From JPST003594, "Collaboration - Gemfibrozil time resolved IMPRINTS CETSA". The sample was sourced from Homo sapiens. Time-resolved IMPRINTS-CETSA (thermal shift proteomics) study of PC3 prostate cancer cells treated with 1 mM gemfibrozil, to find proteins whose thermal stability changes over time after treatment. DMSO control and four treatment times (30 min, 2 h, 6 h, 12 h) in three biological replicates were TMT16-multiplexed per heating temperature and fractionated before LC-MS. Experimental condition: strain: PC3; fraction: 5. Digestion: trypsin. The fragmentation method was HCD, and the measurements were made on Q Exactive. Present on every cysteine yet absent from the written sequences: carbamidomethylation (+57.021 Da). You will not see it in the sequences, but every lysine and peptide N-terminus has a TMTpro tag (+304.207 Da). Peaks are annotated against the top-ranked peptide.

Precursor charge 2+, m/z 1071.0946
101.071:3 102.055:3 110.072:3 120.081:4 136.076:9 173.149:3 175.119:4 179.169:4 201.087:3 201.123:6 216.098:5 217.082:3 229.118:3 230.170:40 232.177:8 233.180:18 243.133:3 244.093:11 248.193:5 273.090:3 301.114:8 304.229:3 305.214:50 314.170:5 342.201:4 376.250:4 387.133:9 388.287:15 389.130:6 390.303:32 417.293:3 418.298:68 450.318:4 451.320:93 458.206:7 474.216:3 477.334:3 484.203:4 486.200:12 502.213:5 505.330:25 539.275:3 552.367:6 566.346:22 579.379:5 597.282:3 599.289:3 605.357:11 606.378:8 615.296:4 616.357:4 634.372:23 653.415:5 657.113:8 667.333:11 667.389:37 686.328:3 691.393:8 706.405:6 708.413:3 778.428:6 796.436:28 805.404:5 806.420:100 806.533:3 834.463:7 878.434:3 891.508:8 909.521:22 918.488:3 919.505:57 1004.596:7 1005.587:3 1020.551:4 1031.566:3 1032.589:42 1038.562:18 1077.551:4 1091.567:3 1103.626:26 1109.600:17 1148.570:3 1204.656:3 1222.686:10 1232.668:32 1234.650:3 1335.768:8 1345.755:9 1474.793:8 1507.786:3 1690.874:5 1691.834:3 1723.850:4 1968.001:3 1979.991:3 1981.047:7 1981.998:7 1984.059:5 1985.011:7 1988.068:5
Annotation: 451.320 [y1] | 566.346 [y2] | 667.389 [y3] | 796.436 [y4] | 909.521 [y5] | 1038.562 [y6] | 1109.600 [y7] | 1222.686 [y8] | 1335.768 [y9] | 418.298 [b1] | 505.330 [b2] | 634.372 [b3] | 691.393 [b4] | 806.420 [b5] | 919.505 [b6] | 1032.589 [b7] | 1103.626 [b8] | 1232.668 [b9] | 1345.755 [b10] | 1474.793 [b11] | 1690.874 [b13] | 778.428 [y4-H2O] | 891.508 [y5-H2O] | 1020.551 [y6-H2O] | 616.357 [b3-H2O] | 390.303 [a1] | 477.334 [a2] | 606.378 [a3] | 1004.596 [a7] | 201.087 [int AE] | 201.123 [int DL-CO] | 217.082 [int SE] | 229.118 [int DL] | 243.133 [int EI] | 314.170 [int LAE] | 342.201 [int DLL] | 389.130 [int SEGD] | 102.055 [Imm-E] | 305.214 [whole tag]
Match: LSEGDLLAEIETDK [secure, 99%]
Elemental formula: C81[13C]14H159N17[15N]4O33
Monoisotopic mass: 2140.1760 Da
Cleavages seen: 13 of 13
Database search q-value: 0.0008
Neutral mass: 2140.175 Da
Order taken from the database: none